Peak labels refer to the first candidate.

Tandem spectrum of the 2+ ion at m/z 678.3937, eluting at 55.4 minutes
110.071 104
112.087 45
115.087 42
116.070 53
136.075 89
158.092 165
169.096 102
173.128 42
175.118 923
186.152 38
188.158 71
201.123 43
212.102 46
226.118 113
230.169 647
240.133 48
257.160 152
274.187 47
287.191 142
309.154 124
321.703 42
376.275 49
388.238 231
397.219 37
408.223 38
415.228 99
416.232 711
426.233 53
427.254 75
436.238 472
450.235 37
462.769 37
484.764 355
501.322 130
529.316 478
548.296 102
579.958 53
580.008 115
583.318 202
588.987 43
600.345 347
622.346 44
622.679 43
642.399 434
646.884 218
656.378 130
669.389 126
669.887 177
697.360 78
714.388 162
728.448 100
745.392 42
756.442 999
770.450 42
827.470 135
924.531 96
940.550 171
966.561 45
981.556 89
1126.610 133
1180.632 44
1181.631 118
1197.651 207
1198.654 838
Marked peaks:
| m/z | ion |
|---|---|
| 112.087 | R-NH3 immonium |
| 158.092 | y1-NH3 |
| 169.096 | internal PA |
| 173.128 | internal TV-CO |
| 175.118 | y1 |
| 201.123 | internal TV |
| 212.102 | internal NP |
| 226.118 | internal PAG |
| 230.169 | cleaved tag |
| 257.160 | y2-NH3 |
| 274.187 | y2 |
| 287.191 | b1 |
| 388.238 | a2 |
| 415.228 | y4-NH3 |
| 416.232 | b2 |
| 426.233 | internal PAGTV |
| 501.322 | a3 |
| 529.316 | b3 |
| 583.318 | y6-NH3 |
| 600.345 | y6 |
| 642.399 | b4 |
| 669.389 | precursor-H2O++ |
| 669.887 | precursor-H2O++ 13C |
| 697.360 | y7-NH3 |
| 714.388 | y7 |
| 728.448 | a5 |
| 756.442 | b5 |
| 827.470 | y8 |
| 924.531 | b7 |
| 940.550 | y9 |
| 981.556 | b8 |
Candidates:
1. (tmt)-GELLNPAGTVR [firm, 99%]
Mods: a TMT 6/10/11-plex tag on the N-terminus; Theoretical neutral mass: 1354.7772 Da; Matched intensity: 65%; Measured neutral mass: 1354.773 Da

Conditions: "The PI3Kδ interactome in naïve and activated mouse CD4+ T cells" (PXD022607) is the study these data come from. This one is from Mus musculus. Digestion protease: trypsin. MS/MS on Q Exactive Plus, fragmentation by HCD.